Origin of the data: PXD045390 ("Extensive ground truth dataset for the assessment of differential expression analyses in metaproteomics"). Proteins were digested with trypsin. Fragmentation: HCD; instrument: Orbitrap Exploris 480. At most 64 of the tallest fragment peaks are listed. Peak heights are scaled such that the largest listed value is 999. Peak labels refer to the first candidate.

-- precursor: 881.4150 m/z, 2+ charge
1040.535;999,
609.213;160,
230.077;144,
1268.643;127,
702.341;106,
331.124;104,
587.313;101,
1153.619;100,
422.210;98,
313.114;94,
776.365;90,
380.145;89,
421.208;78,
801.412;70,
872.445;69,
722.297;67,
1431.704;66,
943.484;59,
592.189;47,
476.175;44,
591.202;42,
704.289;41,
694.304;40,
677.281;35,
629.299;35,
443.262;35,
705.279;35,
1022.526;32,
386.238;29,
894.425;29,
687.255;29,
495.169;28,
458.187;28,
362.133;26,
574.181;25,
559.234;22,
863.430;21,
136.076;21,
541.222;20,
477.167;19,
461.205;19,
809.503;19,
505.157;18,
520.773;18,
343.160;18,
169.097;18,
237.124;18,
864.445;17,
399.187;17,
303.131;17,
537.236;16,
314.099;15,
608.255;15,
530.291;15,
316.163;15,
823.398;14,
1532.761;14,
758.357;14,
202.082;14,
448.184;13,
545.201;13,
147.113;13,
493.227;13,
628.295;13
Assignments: y1 147.113 | y4 386.238 | y5 443.262 | y6 530.291 | y7 587.313 | y8 702.341 | y9 801.412 | y10 872.445 | y11 943.484 | y12 1040.535 | y12^2+ 520.773 | y13 1153.619 | y14 1268.643 | y15 1431.704 | y16 1532.761 | b2 230.077 | b3 331.124 | b5 609.213 | b6 722.297 | y12-H2O 1022.526 | b3-H2O 313.114 | b3-NH3 314.099 | b4-H2O 476.175 | b4-NH3 477.167 | b5-H2O 591.202 | b5-NH3 592.189 | b6-H2O 704.289 | b6-NH3 705.279 | a2 202.082 | a3 303.131 | a6 694.304 | internal PA 169.097 | internal AVDG 343.160 | internal DTY-H2O 362.133 | internal DTY 380.145 | internal TYDL 493.227 | internal DTYD 495.169 | Y immonium 136.076
Matches: {"NDTYDLPAAVDGSGPAAK": "near certain"}
Formula: C75H116N20O29 | Calculated mass: 1760.8217 Da | Backbone bonds with an ion: 14 of 17 | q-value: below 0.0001 | Measured neutral mass: 1760.815 Da | Order taken from the database: N1-D2, P15-A17